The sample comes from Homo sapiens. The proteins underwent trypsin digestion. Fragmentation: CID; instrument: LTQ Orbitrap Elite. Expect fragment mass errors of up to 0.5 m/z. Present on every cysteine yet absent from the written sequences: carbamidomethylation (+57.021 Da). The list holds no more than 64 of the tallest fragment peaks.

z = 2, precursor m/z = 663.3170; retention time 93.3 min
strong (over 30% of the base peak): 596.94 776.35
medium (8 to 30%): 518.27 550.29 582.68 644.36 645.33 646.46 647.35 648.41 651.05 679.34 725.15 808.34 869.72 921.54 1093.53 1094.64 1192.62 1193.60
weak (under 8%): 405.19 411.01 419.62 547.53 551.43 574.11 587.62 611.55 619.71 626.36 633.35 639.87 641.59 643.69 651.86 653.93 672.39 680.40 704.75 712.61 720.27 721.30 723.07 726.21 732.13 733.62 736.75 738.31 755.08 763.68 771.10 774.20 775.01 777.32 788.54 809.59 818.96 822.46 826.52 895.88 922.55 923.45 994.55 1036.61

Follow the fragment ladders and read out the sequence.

Given a precursor m/z of 663.3170 and a charge of 2+, the neutral mass equals 1324.619 Da.

y series from the C-terminal end, starting value H2O + H+ (19.018):
y(n) 405.19: +386.17 = a gap of unknown composition
y(n) 518.27: +113.08 = L/I
y(n) 647.35: +129.08 = E
y(n) 776.35: +129.00 = E
y(n) 923.45: +147.10 = F
y(n) 994.55: +71.10 = A
Delta mass, final y ion to intact peptide (MH+): 331.08 = a gap of unknown composition

b-ion ladder, read starting at the N-terminus, from a single proton (1.007):
b(n) 550.29: +549.28 = a gap of unknown composition
b(n) 679.34: +129.05 = E
b(n) 808.34: +129.00 = E
b(n) 921.54: +113.20 = L/I
b(n) 1036.61: +115.07 = D
b(n) 1093.53: +56.92 = G
b(n) 1192.62: +99.09 = V
Delta mass, final b ion to full peptide (MH+ minus water): 115.00 = D

That gives [331.08 Da]AFEELDGVD; these steps do not settle the rest. Any L could be I.

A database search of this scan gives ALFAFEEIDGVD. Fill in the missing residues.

331.08 = ALF (calculated 331.190)
Calculated mass 1324.619 Da; observed 1324.619 Da.

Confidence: high, 99%
Fragment ions:
- y_4, 405.19
- y_5, 518.27
- b_5, 550.29
- b_5 iso1, 551.43
- y_6, 647.35
- y_6 iso1, 648.41
- b_6, 679.34
- b_6 iso1, 680.40
- y_7, 776.35
- y_7 iso1, 777.32
- b_7, 808.34
- b_8, 921.54
- b_8 iso1, 922.55
- y_8, 923.45
- y_9, 994.55
- b_9, 1036.61
- b_10, 1093.53
- b_10 iso1, 1094.64
- b_11, 1192.62
- b_11 iso1, 1193.60